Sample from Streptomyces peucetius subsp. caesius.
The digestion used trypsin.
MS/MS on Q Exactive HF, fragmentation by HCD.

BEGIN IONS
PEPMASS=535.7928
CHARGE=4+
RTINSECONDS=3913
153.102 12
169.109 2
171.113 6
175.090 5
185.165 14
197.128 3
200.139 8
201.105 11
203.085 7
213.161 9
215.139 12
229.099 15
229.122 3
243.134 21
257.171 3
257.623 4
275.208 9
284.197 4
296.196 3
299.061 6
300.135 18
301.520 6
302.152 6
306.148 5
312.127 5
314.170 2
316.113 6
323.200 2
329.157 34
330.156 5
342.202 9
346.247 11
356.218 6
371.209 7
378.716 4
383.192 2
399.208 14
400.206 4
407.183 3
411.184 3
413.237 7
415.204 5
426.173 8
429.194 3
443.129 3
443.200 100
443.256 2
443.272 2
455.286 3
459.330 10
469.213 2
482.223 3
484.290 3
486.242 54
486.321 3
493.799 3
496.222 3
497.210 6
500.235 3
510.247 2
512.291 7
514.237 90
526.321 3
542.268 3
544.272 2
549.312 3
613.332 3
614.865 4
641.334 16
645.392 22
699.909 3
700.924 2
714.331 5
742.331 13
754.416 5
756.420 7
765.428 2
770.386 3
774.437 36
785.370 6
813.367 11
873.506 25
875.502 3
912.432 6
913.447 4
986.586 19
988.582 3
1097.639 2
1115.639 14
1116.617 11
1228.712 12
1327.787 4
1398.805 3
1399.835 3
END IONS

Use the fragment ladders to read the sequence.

Charge 4+ and m/z 535.7928 put the neutral mass of the precursor at 2139.142 Da.

y series (read from the C-terminus; start 19.018, water plus a proton):
y2 275.208: +256.190 = maybe K + K
y3 346.247: +71.039 = A
y4 459.330: +113.083 = L/I
y 645.392: +186.062 = a gap that may be W, or A + D, or E + G (this step gives no order)
y 774.437: +129.045 = E
y 873.506: +99.069 = V
y 986.586: +113.080 = L/I
y 1115.639: +129.053 = E
y 1228.712: +113.073 = L/I
y 1327.787: +99.075 = V
y 1398.805: +71.018 = A
Last y -> MH+ (whole peptide): 741.34 = an open gap

b series, N-terminal residue first, counted from a proton (1.007):
b 329.157: +328.150 = an open gap
b 443.200: +114.043 = N
b 514.237: +71.037 = A
b 742.331: +228.094 = a gap that may be D + L/I, or E + V, or M + P, or N + N (this step gives no order)
b 813.367: +71.036 = A
b 912.432: +99.065 = V

That gives (328.150 Da)NA(228.094 Da)AVLELVE(186.062 Da)LA(256.190 Da); these steps do not settle the rest. L = Leu or Ile.

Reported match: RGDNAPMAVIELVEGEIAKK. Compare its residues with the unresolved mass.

328.150 = RGD (calculated 328.150)
228.094 = PM (calculated 228.093)
186.062 = GE (calculated 186.064)
256.190 = KK (calculated 256.190)
The peptide's calculated mass is 2139.136 Da.

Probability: 99%
Peak identities:
171.113	int(AV)
175.090	int(MA-CO)
185.165	int(VI-CO)
200.139	int(AK)
201.105	int(PM-CO)
203.085	int(MA)
213.161	int(VI)
215.139	int(IE-CO)
229.099	int(PM)
243.134	int(IE)
257.623	b5++
275.208	y2
284.197	int(AVI)
300.135	int(APM)
302.152	int(MAV)
306.148	b6++
312.127	b3-NH3
314.170	int(EIA)
316.113	int(EGE)
323.200	y6++
329.157	b3
342.202	int(VIE)
346.247	y3
356.218	int(IEL)
378.716	y7-H2O++
399.208	int(PMAV)
407.183	b8++
413.237	int(AVIE)
415.204	a4
426.173	b4-NH3
443.200	b4
443.272	y12+++
455.286	int(VIEL)
459.330	y4
486.242	a5
493.799	y9++
496.222	b5-H2O
497.210	b5-NH3
512.291	int(PMAVI)
514.237	b5
549.312	y10-H2O++
614.865	y11++
641.334	int(PMAVIE)
645.392	y6
699.909	y13++
714.331	a7
742.331	b7
756.420	y7-H2O
765.428	y14++
774.437	y7
785.370	a8
813.367	b8
873.506	y8
912.432	b9
986.586	y9
1115.639	y10
1228.712	y11
1327.787	y12
1398.805	y13